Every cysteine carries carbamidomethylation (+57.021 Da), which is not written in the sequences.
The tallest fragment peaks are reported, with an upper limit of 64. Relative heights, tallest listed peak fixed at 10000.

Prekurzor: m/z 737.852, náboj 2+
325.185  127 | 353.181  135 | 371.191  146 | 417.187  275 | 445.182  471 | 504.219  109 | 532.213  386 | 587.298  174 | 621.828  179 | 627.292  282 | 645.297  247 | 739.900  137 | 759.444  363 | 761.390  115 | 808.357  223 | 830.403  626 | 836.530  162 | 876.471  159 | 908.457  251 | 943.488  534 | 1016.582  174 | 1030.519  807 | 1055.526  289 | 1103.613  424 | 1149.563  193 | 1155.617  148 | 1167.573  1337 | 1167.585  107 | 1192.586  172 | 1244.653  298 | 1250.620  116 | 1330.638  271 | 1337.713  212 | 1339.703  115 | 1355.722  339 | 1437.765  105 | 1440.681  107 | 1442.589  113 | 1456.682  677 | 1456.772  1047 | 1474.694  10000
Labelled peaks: y6 830.403 | y7 +L 943.488 | y8 +S 1030.519 | y9 +H 1167.585 | y10 +Y 1330.638 | b4 445.182 | b5 +S 532.213 | b6 +L 645.297 | b7 +Y 808.357 | y9-H2O 1149.563 | b6-H2O 627.292 | a4 417.187 | a5 504.219 | prec 1474.694
ID: GSYHSLYYSIER
Assignment confidence: 0.99
PTMs: none | Formula: C67H95N17O21 | Calculated mass: 1473.6888 Da | Intensity explained: 66% | Bonds covered: 6 of 11 | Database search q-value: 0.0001 | Source protein: Very-long-chain (3R)-3-hydroxyacyl-CoA dehydratase 2 (Hacd2, Q9D3B1) | Neutral mass: 1473.689 Da

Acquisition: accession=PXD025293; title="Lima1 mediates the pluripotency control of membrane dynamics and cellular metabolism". The specimen is from Mus musculus. Recorded for this sample: treatment: proximity-dependent biotinylation of Lima1 interactors; extract: anti-biotin antibody enrichment of biotinylated peptides. The protease used was trypsin. The instrument in this experiment was timsTOF Pro. Where isotope peaks gave a fragment's charge, it was converted to its singly charged m/z.